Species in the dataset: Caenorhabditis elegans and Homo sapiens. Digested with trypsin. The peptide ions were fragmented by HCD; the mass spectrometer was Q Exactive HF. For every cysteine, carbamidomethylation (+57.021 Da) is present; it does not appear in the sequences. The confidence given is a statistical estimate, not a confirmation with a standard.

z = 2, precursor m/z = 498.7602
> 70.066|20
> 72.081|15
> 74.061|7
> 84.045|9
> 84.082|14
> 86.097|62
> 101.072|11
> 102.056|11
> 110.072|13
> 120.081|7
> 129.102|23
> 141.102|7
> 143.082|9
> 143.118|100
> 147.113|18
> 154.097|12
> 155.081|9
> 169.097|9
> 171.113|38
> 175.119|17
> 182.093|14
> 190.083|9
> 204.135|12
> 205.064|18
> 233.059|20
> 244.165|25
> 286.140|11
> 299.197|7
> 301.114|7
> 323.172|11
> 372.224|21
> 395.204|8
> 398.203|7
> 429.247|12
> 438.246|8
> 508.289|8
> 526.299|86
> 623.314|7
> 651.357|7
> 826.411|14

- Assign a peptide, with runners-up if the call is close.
  GLDGQPGPAGK
Assignment confidence: 99%

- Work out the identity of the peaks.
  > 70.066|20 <imm(P)>
> 72.081|15 <n/a>
> 74.061|7 <n/a>
> 84.045|9 <imm(Q-NH3)>
> 84.082|14 <imm(K-NH3)>
> 86.097|62 <imm(L/I)>
> 101.072|11 <imm(Q)>
> 102.056|11 <n/a>
> 110.072|13 <n/a>
> 120.081|7 <n/a>
> 129.102|23 <y_1-H2O>
> 141.102|7 <int PA-CO>
> 143.082|9 <n/a>
> 143.118|100 <a_2>
> 147.113|18 <y_1>
> 154.097|12 <n/a>
> 155.081|9 <int PG>
> 169.097|9 <int PA>
> 171.113|38 <b_2>
> 175.119|17 <n/a>
> 182.093|14 <n/a>
> 190.083|9 <n/a>
> 204.135|12 <y_2>
> 205.064|18 <n/a>
> 233.059|20 <n/a>
> 244.165|25 <n/a>
> 286.140|11 <b_3>
> 299.197|7 <n/a>
> 301.114|7 <int DGQ>
> 323.172|11 <int PGPA>
> 372.224|21 <y_4>
> 395.204|8 <n/a>
> 398.203|7 <n/a>
> 429.247|12 <y_5>
> 438.246|8 <n/a>
> 508.289|8 <n/a>
> 526.299|86 <y_6>
> 623.314|7 <n/a>
> 651.357|7 <n/a>
> 826.411|14 <y_9>

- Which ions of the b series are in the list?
  b2 and b3.